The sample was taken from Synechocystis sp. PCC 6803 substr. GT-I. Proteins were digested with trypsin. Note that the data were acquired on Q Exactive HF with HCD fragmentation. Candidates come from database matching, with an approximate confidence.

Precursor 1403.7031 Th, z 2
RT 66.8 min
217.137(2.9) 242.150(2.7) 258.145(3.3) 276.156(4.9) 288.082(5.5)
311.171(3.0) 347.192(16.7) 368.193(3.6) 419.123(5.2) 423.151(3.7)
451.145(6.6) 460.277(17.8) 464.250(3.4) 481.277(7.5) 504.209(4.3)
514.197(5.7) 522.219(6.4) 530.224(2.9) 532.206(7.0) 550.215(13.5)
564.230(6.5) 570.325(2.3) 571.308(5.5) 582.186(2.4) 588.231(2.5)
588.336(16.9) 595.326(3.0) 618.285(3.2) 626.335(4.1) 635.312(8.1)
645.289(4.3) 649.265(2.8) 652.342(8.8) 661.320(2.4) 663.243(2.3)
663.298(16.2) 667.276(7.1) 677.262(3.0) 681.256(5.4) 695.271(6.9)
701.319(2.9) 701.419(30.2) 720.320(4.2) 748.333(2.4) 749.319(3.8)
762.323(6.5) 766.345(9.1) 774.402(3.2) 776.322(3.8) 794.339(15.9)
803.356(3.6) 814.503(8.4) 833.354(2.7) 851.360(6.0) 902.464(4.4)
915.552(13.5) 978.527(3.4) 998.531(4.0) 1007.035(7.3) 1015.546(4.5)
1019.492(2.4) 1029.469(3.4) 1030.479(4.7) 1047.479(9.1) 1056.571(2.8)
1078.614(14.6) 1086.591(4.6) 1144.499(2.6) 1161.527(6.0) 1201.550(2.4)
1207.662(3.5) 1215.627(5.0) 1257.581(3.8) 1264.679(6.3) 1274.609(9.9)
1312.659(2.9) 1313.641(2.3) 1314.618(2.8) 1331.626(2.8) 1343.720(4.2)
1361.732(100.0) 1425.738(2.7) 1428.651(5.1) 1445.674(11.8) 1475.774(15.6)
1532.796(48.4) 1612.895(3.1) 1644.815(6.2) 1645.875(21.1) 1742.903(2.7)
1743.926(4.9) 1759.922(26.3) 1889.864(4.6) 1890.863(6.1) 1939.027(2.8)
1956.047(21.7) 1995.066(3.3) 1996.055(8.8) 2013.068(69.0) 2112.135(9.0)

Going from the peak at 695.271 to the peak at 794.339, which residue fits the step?
The gap comes to 99.068. The residue that fits is valine (V), residue mass 99.068.

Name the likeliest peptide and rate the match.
{"LMN[Deamidated]GDYVGPVNLGNPGEYTILQLAEK": 0.90}

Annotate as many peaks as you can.
217.137 is a_2 | 242.150 is internal-LQ | 258.145 is y_2-H2O | 276.156 is y_2 | 288.082 is internal-N[Deamidated]GD | 311.171 is internal-PVN | 347.192 is y_3 | 368.193 is internal-GPVN | 419.123 is internal-MN[Deamidated]GD | 451.145 is internal-N[Deamidated]GDY | 460.277 is y_4 | 481.277 is internal-PVNLG | 504.209 is a_5 | 514.197 is b_5-H2O | 532.206 is b_5 | 570.325 is y_5-H2O | 571.308 is y_5-NH3 | 588.336 is y_5 | 661.320 is internal-PGEYTI | 667.276 is a_6 | 677.262 is b_6-H2O | 695.271 is b_6 | 701.419 is y_6 | 766.345 is a_7 | 776.322 is b_7-H2O | 794.339 is b_7 | 814.503 is y_7 | 833.354 is b_8-H2O | 851.360 is b_8 | 915.552 is y_8 | 978.527 is y_18^2+ | 998.531 is y_19-NH3^2+ | 1007.035 is y_19^2+ | 1019.492 is a_10 | 1029.469 is b_10-H2O | 1047.479 is b_10 | 1056.571 is y_20^2+ | 1078.614 is y_9 | 1144.499 is b_11-NH3 | 1161.527 is b_11 | 1207.662 is y_10 | 1257.581 is b_12-NH3 | 1264.679 is y_11 | 1274.609 is b_12 | 1331.626 is b_13 | 1343.720 is y_12-H2O | 1361.732 is y_12 | 1428.651 is b_14-NH3 | 1445.674 is b_14 | 1475.774 is y_13 | 1532.796 is y_14 | 1645.875 is y_15 | 1742.903 is y_16-NH3 | 1759.922 is y_16 | 1939.027 is y_18-NH3 | 1956.047 is y_18 | 1995.066 is y_19-H2O | 1996.055 is y_19-NH3 | 2013.068 is y_19 | 2112.135 is y_20

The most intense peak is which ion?
It is y_12 at m/z 1361.732: the last 12 residues (PGEYTILQLAEK), charge 1+.

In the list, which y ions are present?
y2, y3, y4, y5, y6, y7, y8, y9, y10, y11, y12, y13, y14, y15, y16, y18, y19 and y20.

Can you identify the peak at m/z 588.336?
The peak at m/z 588.336 is y_5: the last 5 residues (QLAEK), charge 1+.